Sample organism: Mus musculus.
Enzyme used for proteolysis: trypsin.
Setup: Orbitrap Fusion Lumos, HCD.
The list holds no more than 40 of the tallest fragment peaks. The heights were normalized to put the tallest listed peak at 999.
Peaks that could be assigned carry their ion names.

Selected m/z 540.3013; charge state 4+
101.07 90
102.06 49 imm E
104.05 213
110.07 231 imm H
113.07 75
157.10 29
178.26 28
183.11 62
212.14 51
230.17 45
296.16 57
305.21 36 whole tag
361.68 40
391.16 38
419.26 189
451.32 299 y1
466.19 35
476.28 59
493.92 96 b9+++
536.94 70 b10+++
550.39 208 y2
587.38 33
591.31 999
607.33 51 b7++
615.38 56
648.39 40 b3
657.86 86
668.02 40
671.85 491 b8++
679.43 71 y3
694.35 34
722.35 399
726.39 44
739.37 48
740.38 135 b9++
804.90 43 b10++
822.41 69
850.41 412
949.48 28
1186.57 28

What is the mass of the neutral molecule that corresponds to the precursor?
Take the m/z, subtract 1.00728, multiply what remains by 4, and you get 2157.176 Da.

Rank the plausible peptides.
(tmtpro)-TLEDRFFEHEVK(tmtpro)
Probability correct: 0.99